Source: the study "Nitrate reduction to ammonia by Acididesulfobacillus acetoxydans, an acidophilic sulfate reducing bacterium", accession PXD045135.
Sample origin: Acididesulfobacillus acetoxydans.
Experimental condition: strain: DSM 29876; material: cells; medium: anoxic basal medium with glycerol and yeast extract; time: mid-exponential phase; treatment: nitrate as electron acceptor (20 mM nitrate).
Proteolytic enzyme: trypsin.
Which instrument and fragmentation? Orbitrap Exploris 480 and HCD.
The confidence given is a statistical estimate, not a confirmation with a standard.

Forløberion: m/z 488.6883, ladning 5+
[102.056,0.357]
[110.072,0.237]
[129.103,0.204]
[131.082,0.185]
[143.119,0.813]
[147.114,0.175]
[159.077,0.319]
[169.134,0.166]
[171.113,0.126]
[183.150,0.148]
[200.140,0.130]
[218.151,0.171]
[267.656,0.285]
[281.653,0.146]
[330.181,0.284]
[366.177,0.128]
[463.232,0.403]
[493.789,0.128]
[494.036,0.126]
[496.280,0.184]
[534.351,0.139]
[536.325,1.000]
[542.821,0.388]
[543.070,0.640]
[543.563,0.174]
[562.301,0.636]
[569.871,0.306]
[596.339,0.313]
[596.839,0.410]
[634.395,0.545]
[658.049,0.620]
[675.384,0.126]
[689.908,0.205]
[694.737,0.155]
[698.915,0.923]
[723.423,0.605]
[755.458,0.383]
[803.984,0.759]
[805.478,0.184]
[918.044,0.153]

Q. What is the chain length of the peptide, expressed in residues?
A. It has 22 residues.

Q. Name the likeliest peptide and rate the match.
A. TGIPVHEVPLEEALKREPLLAK (prob. 0.99)

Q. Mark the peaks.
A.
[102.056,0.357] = imm(E)
[110.072,0.237] = imm(H)
[129.103,0.204] = y1-H2O
[131.082,0.185] = a2
[143.119,0.813] = internal GI-CO
[147.114,0.175] = y1
[159.077,0.319] = b2
[169.134,0.166] = n/a
[171.113,0.126] = internal GI
[183.150,0.148] = n/a
[200.140,0.130] = y2-H2O
[218.151,0.171] = y2
[267.656,0.285] = n/a
[281.653,0.146] = n/a
[330.181,0.284] = n/a
[366.177,0.128] = internal VHE
[463.232,0.403] = internal PVHE
[493.789,0.128] = n/a
[494.036,0.126] = n/a
[496.280,0.184] = n/a
[534.351,0.139] = y9++
[536.325,1.000] = y14+++
[542.821,0.388] = n/a
[543.070,0.640] = n/a
[543.563,0.174] = n/a
[562.301,0.636] = internal PVHEV
[569.871,0.306] = y10++
[596.339,0.313] = n/a
[596.839,0.410] = n/a
[634.395,0.545] = y11++
[658.049,0.620] = y17+++
[675.384,0.126] = n/a
[689.908,0.205] = y12-H2O++
[694.737,0.155] = n/a
[698.915,0.923] = y12++
[723.423,0.605] = y19+++
[755.458,0.383] = y13++
[803.984,0.759] = y14++
[805.478,0.184] = n/a
[918.044,0.153] = y16++

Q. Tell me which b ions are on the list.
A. b2.

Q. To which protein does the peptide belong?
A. glycerol-3-phosphate dehydrogenase (DEACI_1301, A0A8S0W2E3), residues 111 to 132.

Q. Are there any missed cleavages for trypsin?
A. The chain stayed uncut after K15 and R16, which makes 2.

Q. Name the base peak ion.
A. mz=536.325; ion=y14+++; description=the last 14 residues (PLEEALKREPLLAK), charge 3+